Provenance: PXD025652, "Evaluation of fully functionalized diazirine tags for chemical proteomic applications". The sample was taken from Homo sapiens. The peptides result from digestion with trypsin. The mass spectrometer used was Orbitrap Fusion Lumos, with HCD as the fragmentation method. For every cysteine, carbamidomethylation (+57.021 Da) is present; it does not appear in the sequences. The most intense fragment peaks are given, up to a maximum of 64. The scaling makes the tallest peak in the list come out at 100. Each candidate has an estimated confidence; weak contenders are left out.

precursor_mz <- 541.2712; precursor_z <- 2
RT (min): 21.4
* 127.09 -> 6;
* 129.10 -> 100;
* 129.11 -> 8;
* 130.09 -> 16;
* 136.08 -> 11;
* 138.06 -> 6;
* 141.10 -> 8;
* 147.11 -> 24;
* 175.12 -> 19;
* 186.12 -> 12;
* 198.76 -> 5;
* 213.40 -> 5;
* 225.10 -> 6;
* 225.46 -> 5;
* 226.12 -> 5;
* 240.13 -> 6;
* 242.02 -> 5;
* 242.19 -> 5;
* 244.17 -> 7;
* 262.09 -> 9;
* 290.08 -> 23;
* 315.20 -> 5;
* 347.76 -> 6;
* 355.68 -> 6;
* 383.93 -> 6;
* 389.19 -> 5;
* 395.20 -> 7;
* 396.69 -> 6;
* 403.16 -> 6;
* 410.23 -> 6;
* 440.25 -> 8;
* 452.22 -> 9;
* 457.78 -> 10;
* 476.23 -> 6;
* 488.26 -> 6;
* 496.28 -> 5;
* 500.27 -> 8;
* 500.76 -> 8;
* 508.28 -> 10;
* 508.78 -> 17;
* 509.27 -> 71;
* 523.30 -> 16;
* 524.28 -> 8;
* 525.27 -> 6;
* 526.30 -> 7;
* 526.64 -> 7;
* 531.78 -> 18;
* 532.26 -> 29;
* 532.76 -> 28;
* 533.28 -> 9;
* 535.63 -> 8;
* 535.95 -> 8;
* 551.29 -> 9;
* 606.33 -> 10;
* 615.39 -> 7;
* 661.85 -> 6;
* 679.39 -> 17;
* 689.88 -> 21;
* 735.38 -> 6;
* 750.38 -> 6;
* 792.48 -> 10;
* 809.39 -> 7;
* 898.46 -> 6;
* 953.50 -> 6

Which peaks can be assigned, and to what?
129.10  y1-H2O
509.27  parent-CH4SO(2+)
532.26  parent-H2O(2+)
532.76  parent-NH3(2+)
147.11  y1
290.08  b2
679.39  y6
130.09  y1-NH3
262.09  a2
533.28  y5-H2O
551.29  y5
452.22  y4
403.16  b3

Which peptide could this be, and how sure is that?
{"CEIKVAM[Oxidation]SK": "confident"}

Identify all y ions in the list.
y1, y4, y5 and y6.

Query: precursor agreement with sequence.
Theoretical m/z 541.2727; mass error -2.7 ppm.

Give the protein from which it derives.
Heterogeneous nuclear ribonucleoprotein D0 (HNRNPD, Q14103), residues 252 to 260.

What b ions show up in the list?
b2 and b3.